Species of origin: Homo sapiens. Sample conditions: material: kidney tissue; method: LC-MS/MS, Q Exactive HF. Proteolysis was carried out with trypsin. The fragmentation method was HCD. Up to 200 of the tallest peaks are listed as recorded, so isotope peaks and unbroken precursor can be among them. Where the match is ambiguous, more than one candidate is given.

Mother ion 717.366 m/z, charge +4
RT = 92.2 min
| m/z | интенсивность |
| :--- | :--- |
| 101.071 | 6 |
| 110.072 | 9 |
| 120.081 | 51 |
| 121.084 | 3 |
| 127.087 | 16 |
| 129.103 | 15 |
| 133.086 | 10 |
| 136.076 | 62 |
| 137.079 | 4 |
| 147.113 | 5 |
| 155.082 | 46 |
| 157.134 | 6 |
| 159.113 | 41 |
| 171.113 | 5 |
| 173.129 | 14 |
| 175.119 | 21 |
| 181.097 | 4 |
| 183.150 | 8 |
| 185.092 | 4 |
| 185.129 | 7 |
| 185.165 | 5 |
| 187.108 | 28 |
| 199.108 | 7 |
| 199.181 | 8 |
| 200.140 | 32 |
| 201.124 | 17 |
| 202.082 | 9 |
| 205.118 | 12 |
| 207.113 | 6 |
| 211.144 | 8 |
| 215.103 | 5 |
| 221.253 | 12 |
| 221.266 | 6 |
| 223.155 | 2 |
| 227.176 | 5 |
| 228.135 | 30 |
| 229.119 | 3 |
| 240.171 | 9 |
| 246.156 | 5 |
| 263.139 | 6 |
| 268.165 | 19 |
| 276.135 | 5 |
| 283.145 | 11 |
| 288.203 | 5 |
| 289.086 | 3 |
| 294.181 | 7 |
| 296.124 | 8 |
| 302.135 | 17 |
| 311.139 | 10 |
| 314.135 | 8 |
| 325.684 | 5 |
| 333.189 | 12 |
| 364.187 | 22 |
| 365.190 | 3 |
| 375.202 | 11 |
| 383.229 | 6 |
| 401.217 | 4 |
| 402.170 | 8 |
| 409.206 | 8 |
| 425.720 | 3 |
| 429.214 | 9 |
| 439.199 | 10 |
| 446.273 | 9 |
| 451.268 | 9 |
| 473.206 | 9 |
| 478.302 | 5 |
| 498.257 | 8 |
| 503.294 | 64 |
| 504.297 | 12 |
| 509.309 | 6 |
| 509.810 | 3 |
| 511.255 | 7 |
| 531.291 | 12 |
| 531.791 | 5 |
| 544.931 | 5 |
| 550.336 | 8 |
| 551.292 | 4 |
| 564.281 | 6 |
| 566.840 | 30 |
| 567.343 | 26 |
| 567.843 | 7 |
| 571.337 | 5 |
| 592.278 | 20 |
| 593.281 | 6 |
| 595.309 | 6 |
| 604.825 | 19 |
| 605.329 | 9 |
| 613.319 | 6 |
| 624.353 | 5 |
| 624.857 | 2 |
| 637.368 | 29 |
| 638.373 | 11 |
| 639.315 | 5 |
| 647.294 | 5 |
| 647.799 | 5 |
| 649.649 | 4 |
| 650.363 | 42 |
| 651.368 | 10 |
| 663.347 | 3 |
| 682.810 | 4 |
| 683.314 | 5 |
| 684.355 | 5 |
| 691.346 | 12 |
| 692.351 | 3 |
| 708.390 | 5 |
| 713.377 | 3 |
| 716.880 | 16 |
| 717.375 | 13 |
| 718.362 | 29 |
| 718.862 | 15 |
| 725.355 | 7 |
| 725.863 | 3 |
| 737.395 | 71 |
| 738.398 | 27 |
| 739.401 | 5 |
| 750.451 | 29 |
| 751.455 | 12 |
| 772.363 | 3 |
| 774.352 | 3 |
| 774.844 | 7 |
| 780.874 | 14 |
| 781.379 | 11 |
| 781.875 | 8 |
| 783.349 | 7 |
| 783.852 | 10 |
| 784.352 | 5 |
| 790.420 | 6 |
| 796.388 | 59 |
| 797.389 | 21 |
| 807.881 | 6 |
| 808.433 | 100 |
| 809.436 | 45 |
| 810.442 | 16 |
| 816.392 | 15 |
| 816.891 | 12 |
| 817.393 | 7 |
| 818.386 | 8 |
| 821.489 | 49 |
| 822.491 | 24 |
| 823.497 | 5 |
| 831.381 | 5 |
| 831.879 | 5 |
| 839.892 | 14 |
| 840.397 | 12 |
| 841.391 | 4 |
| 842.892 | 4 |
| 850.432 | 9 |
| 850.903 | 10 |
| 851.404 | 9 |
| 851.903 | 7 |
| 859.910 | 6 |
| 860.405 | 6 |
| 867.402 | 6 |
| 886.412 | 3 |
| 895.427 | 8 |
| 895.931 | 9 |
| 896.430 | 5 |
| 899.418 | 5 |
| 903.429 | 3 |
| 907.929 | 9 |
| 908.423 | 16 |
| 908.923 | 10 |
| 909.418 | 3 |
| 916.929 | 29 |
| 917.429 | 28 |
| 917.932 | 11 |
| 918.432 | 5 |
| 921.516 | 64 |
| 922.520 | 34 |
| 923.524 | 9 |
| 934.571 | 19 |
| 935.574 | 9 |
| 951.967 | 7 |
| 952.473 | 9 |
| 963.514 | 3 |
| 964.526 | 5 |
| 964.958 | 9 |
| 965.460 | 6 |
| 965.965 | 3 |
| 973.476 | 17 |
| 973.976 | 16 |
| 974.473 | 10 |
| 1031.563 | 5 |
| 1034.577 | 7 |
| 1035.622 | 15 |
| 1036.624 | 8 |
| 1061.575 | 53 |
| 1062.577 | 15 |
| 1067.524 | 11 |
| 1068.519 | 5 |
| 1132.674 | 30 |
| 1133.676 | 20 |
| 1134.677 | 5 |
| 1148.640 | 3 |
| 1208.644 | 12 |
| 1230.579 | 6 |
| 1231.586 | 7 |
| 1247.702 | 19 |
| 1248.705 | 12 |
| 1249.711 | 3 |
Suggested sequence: GPLPLSSQHRGDADQ(deam)ASNILASFGLSAR, 0.55; alternatively GPLPLSSQ(deam)HRGDADQASNILASFGLSAR, 0.45
From protein: Matrin-3 (MATR3, P43243); Position in protein: 93-120
Marked peaks, assuming the first: 175.119 y1+ | 246.156 y2+ | 333.189 y3+ | 446.273 y4+ | 503.294 y5+ | 650.363 y6+ | 325.684 y6++ | 737.395 y7+ | 808.433 y8+ | 921.516 y9+ | 1148.640 y11+ | 155.082 b2+ | 268.165 b3+ | 478.302 b5+ | 780.874 b15++ | 816.392 b16++ | 859.910 b17++ | 916.929 b18++ | 973.476 b19++ | 790.420 y8-H2O+ | 772.363 b15-NH3++ | 807.881 b16-NH3++ | 850.903 b17-H2O++ | 907.929 b18-H2O++ | 908.423 b18-NH3++ | 964.958 b19-NH3++ | 127.087 a2+ | 240.171 a3+ | 101.071 immonium Q | 110.072 immonium H | 120.081 immonium F | 121.084 immonium F 13C | 504.297 y5+ 13C | 651.368 y6+ 13C | 738.398 y7+ 13C | 739.401 y7+ 13C2 | 781.379 b15++ 13C | 781.875 b15++ 13C2 | 809.436 y8+ 13C | 810.442 y8+ 13C2 | 816.891 b16++ 13C | 817.393 b16++ 13C2 | 851.404 b17-H2O++ 13C | 851.903 b17-H2O++ 13C2 | 860.405 b17++ 13C | 908.923 b18-NH3++ 13C | 909.418 b18-NH3++ 13C2 | 917.429 b18++ 13C | 917.932 b18++ 13C2 | 918.432 b18++ 13C3 | 922.520 y9+ 13C | 923.524 y9+ 13C2 | 965.460 b19-NH3++ 13C | 965.965 b19-NH3++ 13C2 | 973.976 b19++ 13C | 974.473 b19++ 13C2